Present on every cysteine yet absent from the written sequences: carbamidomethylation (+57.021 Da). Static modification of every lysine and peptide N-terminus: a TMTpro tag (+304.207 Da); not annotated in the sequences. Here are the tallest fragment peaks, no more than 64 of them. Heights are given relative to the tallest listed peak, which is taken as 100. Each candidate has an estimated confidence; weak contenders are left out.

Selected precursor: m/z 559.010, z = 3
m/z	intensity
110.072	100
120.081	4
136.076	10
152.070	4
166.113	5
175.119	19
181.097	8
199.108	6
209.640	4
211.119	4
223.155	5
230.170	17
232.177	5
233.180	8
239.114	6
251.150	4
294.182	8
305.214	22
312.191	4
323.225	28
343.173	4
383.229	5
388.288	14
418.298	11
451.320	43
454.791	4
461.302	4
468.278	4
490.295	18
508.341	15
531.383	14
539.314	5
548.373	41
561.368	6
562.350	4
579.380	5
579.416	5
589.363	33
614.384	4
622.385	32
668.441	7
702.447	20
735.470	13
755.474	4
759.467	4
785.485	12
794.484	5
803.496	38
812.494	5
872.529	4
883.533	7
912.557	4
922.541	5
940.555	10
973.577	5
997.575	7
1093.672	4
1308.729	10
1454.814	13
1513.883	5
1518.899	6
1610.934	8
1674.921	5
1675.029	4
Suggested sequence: GQVITHINGK
P(correct): 0.99
Competing matches: none
PTMs: only the fixed ones | Formula: C62[13C]14H129N17[15N]4O20 | Share of listed intensity explained: 54% | Bond coverage: 8 of 9 | From protein: Succinate dehydrogenase [ubiquinone] flavoprotein subunit, mitochondrial (LOC103055336, A0A9F2RA87) | Order taken from the database: G1-Q2
Marked peaks: imm(H) 110.072, int. TH-CO 211.119, int. HI-CO 223.155, int. TH 239.114, int. HI 251.150, cleaved tag 305.214, y1 451.320, b2 490.295, y2 508.341, a3 561.368, b3 589.363, y3 622.385, b4 702.447, y4 735.470, b5-H2O 785.485, b5 803.496, y5 872.529, a6 912.557, b6-H2O 922.541, b6 940.555, y6 973.577

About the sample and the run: Organism: Python bivittatus. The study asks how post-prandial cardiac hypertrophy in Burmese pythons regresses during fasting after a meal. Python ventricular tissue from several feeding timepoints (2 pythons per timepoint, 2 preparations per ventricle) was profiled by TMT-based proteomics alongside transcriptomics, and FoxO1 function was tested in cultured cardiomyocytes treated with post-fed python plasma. Conditions of this sample: material: heart ventricle tissue; mixed: pooled feeding timepoints (TMT multiplex). The digest was prepared with trypsin. Tandem mass spectra were obtained on Q Exactive HF-X. The software merged each recognised isotope cluster into one peak at charge 1.